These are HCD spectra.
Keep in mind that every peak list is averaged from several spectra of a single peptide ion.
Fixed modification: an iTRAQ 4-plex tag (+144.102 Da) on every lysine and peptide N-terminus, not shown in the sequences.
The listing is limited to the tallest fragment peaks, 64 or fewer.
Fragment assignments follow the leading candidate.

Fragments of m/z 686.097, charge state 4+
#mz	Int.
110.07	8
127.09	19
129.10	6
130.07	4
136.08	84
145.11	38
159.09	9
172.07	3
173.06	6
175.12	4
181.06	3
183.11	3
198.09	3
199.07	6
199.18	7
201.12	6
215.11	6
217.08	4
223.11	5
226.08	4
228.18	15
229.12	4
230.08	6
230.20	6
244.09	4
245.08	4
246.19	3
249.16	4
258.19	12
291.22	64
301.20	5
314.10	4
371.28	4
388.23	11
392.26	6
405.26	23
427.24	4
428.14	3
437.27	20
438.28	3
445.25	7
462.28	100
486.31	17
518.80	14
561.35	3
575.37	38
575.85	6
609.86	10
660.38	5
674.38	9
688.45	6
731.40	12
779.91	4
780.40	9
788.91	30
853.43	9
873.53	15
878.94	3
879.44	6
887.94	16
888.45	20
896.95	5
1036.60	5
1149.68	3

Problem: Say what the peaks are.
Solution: 291.22 -> y1; 405.26 -> y2; 462.28 -> y3; 575.37 -> y4; 688.45 -> y5; 258.19 -> b1; 371.28 -> b2; 486.31 -> b3; 873.53 -> b5; 437.27 -> b5++; 1036.60 -> b6; 518.80 -> b6++; 1149.68 -> b7; 388.23 -> y2-NH3; 445.25 -> y3-NH3; 609.86 -> b8-H3PO4++; 674.38 -> b9-H3PO4++; 731.40 -> b10-H3PO4++; 788.91 -> b11-H3PO4++; 853.43 -> b12-H3PO4++; 896.95 -> b13-H3PO4++; 230.20 -> a1; 172.07 -> internal-GN; 199.07 -> internal-ES-H2O; 201.12 -> internal-ID-CO; 217.08 -> internal-ES; 226.08 -> internal-EN-H2O; 229.12 -> internal-ID; 230.08 -> internal-ND; 244.09 -> internal-EN; 245.08 -> internal-DE; 136.08 -> imm Y; 145.11 -> whole tag

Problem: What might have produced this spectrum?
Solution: LIDKDYLS(+79.97)ENDESYLLGNK
Reliability: very strong
Lower-ranked matches: -

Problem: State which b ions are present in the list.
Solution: b1, b2, b3, b5, b6 and b7.

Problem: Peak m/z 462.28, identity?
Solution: The ion at m/z 462.28 is y3, corresponding to the last 3 residues (GNK), charge 1+.